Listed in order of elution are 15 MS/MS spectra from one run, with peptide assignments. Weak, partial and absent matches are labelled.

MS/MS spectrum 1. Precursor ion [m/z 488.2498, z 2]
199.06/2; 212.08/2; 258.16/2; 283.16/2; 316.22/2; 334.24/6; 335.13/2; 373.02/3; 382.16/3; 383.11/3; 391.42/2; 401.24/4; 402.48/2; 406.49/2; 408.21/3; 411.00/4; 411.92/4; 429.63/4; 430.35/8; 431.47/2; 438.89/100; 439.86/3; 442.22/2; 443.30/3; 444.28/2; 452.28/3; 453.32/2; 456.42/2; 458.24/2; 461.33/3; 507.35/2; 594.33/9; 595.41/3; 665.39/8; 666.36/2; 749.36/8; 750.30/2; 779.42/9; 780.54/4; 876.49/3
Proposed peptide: VPNASVTC[+57.0215]K (prob. 99%)
Peak annotations: 283.16 a3, 382.16 b4, 408.21 y3, 438.89 y8(2+), 452.28 b5-NH3, 507.35 y4, 594.33 y5, 595.41 y5 13C, 665.39 y6, 666.36 y6 13C, 779.42 y7, 780.54 y7 13C, 876.49 y8

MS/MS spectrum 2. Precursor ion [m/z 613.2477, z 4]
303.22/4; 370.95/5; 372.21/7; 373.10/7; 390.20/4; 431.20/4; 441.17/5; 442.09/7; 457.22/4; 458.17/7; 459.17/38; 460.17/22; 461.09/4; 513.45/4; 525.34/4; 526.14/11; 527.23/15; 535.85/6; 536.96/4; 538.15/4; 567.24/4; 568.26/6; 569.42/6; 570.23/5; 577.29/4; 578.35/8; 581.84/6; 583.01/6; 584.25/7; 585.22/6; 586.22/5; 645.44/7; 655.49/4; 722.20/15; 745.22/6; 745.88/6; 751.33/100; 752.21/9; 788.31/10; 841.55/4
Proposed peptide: unidentified

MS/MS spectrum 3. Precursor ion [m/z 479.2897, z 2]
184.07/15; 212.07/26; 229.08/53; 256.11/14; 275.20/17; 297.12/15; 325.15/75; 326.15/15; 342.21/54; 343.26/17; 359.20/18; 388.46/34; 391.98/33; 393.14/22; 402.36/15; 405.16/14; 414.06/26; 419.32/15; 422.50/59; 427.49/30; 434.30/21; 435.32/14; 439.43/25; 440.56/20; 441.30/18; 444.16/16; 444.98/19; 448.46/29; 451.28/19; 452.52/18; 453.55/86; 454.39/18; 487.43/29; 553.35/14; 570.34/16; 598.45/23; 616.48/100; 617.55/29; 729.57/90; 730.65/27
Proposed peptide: NNLEVLKK (prob. 99%)
Peak annotations: 212.07 b2-NH3, 229.08 b2, 275.20 y2, 325.15 b3-NH3, 342.21 b3, 388.46 y3, 422.50 y7(2+), 487.43 y4, 553.35 b5-NH3, 570.34 b5, 598.45 y5-H2O, 616.48 y5, 617.55 y5 13C, 729.57 y6, 730.65 y6 13C

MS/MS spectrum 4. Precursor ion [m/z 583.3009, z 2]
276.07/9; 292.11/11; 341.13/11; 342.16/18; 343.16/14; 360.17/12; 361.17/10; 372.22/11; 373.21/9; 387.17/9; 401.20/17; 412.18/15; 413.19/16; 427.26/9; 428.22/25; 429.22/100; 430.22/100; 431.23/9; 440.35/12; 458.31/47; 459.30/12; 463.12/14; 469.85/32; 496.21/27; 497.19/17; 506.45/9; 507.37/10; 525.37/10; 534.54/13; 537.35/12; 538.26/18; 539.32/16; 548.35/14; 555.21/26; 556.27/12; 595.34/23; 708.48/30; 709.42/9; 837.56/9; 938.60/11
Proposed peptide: NLTELHPEGR (prob. 99%)
Peak annotations: 430.22 a4, 440.35 y4-H2O or b4-H2O, 458.31 y4 or b4, 469.85 y8(2+), 595.34 y5, 708.48 y6, 709.42 y6 13C, 837.56 y7, 938.60 y8

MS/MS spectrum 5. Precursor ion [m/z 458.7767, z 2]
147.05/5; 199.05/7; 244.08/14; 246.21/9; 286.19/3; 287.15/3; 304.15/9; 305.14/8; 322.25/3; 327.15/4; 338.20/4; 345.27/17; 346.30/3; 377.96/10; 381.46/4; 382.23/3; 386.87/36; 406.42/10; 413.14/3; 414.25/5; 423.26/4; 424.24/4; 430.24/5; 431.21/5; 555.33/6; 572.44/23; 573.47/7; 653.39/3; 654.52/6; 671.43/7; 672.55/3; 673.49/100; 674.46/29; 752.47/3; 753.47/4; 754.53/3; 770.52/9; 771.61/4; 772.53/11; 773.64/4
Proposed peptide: SGVTNIVVK (prob. 99%)
Peak annotations: 147.05 y1, 244.08 b3, 246.21 y2, 345.27 y3 or b4, 377.96 y7-H2O(2+), 386.87 y7(2+), 406.42 y8-H2O(2+), 572.44 y5, 573.47 y5 13C, 653.39 b7-H2O, 671.43 b7, 672.55 b7 13C, 673.49 y6, 674.46 y6 13C, 752.47 b8-H2O, 753.47 b8-NH3, 770.52 b8, 771.61 b8 13C, 772.53 y7, 773.64 y7 13C

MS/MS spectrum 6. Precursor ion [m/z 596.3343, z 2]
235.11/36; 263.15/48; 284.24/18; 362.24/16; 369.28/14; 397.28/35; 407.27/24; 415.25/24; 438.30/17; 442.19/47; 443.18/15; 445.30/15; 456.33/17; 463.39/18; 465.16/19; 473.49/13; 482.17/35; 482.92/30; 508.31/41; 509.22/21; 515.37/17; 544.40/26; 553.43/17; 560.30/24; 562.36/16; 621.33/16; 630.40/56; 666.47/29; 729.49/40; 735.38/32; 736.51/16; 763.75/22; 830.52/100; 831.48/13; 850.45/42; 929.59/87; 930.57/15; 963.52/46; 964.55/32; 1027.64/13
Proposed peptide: VYVTVDPTAVK (prob. 99%)
Peak annotations: 235.11 a2, 263.15 b2, 362.24 b3, 445.30 b4-H2O, 456.33 y9-H2O(2+), 463.39 b4, 515.37 y5, 544.40 b5-H2O, 562.36 b5, 630.40 y6, 729.49 y7, 830.52 y8, 831.48 y8 13C, 929.59 y9, 930.57 y9 13C, 1027.64 b10-H2O

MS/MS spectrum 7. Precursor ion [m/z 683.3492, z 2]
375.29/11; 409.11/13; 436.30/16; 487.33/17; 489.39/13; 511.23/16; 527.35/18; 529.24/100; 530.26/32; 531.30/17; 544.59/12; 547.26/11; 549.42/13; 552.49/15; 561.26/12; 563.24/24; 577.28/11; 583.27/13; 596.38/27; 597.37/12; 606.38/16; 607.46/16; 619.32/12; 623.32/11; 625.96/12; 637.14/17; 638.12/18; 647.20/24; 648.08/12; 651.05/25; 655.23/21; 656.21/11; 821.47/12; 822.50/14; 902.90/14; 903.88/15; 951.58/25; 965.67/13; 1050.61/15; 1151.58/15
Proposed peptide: TLTVEDTGIGMTK (prob. 90%)
Peak annotations: 436.30 y4, 549.42 y5, 606.38 y6, 822.50 y8, 951.58 y9, 1050.61 y10, 1151.58 y11

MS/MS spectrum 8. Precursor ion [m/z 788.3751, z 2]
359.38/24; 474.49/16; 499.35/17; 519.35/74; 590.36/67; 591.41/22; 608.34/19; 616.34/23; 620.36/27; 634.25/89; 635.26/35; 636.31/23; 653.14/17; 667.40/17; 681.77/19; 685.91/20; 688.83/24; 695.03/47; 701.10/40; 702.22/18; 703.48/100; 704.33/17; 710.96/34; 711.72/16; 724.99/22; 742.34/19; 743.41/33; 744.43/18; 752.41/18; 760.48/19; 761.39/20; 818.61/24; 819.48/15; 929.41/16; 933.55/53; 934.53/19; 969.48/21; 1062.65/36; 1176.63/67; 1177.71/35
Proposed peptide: GITQNEDDLAC[+57.0215]ALR (prob. 99%)
Peak annotations: 359.38 y3, 519.35 y4, 590.36 y5, 591.41 y5 13C, 653.14 y11(2+), 703.48 y6, 704.33 y6 13C, 818.61 y7, 819.48 y7 13C, 933.55 y8, 934.53 y8 13C, 969.48 b9-NH3, 1062.65 y9, 1176.63 y10, 1177.71 y10 13C

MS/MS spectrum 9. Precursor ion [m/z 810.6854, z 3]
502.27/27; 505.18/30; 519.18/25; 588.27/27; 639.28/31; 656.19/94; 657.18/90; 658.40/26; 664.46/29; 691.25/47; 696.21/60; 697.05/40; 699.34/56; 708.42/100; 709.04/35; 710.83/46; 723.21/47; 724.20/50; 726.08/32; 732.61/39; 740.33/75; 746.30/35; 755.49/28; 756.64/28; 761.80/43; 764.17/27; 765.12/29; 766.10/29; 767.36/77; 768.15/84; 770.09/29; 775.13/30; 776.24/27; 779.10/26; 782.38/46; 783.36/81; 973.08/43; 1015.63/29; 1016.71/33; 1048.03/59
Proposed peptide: not identified

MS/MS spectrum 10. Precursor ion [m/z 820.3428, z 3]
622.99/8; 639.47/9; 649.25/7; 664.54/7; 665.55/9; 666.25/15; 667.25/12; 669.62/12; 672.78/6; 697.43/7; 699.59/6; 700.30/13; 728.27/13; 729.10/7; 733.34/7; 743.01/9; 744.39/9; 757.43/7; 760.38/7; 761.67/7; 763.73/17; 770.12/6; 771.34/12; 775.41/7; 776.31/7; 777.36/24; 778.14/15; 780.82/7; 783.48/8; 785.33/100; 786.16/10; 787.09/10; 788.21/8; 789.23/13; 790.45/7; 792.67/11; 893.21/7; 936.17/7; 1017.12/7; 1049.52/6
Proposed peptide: unassigned

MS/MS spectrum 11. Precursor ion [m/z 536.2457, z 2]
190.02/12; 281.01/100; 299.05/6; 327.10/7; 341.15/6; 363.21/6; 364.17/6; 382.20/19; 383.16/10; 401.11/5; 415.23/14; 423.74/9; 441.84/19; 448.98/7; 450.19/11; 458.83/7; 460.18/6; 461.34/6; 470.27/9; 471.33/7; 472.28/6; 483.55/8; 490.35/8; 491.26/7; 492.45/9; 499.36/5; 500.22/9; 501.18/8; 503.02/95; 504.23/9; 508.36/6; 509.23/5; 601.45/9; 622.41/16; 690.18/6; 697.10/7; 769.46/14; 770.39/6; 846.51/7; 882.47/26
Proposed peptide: [+42.0106]-M[+15.9949]LFSC[+57.0215]VEK (prob. 90%)
Peak annotations: 190.02 b1, 441.84 y7(2+), 450.19 b3, 622.41 y5, 697.10 b5, 769.46 y6, 770.39 y6 13C, 882.47 y7

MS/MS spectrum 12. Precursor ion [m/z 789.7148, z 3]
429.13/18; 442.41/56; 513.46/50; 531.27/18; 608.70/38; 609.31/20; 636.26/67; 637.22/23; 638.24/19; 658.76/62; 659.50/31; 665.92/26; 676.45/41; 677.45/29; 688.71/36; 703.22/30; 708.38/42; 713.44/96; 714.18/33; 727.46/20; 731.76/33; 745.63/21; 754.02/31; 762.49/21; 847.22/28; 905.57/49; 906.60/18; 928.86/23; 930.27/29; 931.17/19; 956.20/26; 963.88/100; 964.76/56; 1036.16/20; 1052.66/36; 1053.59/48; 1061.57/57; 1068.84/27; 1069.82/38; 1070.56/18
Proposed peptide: MVPQKPM[+15.9949]C[+57.0215]VEVFNDYAPLGR (prob. 75%) or M[+15.9949]VPQKPMC[+57.0215]VEVFNDYAPLGR (prob. 10%)
Peak annotations (best match): 442.41 y4, 513.46 y5, 608.70 b10(2+), 658.76 b11(2+), 676.45 y6, 713.44 y18(3+), 731.76 b12(2+), 905.57 y8, 906.60 y8 13C, 963.88 b16(2+), 1052.66 y9, 1068.84 b18(2+), 1070.56 b9-NH3

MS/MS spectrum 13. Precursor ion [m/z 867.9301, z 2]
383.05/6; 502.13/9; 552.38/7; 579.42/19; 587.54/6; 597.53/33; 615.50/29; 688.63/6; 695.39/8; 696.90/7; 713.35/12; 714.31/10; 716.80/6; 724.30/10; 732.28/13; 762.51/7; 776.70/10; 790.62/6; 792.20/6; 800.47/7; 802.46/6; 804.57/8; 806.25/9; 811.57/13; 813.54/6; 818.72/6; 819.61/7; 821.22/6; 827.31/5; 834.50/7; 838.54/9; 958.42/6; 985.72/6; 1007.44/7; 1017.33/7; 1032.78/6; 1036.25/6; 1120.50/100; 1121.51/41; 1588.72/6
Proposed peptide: VTLTSLPGSFGGEVENQ (prob. 90%)
Peak annotations: 502.13 b5, 587.54 a6, 597.53 b6-H2O, 615.50 b6, 695.39 b7-NH3, 732.28 y7, 838.54 b9-H2O, 985.72 b10-H2O, 1120.50 y11, 1121.51 y11 13C, 1588.72 b16

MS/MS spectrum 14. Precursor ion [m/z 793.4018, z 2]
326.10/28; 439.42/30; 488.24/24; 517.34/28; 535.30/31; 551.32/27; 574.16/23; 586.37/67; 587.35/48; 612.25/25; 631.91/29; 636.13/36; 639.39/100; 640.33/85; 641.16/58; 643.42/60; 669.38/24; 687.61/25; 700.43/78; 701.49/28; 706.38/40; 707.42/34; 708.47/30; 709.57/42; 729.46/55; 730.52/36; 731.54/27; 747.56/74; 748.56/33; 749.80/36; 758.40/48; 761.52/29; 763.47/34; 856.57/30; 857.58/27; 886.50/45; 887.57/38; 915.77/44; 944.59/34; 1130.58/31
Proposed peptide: [+42.0106]-SLTLWSGVNPENAR (prob. 90%)
Peak annotations: 326.10 b3-H2O, 586.37 y5, 643.42 b5, 700.43 y6, 701.49 y6 13C, 856.57 y8, 886.50 b8

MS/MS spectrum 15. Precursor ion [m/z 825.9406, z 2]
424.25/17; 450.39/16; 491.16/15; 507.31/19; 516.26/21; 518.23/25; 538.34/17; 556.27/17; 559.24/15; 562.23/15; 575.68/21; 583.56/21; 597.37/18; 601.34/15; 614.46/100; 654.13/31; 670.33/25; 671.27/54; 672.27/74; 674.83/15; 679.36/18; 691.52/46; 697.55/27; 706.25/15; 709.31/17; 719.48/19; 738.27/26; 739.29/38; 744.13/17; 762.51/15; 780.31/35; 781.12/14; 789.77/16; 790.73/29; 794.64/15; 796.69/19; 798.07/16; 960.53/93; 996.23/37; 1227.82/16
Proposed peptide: [-17.0265]-QQALPGIPC[+57.0215]LLIGC[+57.0215]K (prob. 80%)
Peak annotations: 424.25 b4, 614.46 y11(2+), 671.27 y12(2+), 691.52 b7, 960.53 y8, 1227.82 y11

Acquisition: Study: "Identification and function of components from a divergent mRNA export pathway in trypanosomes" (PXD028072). Derived from Trypanosoma cruzi Dm28c. The enzyme used for digestion was trypsin. The spectra were recorded on LTQ Orbitrap XL ETD. Fragments were measured at unit resolution, so match them within 0.5 m/z.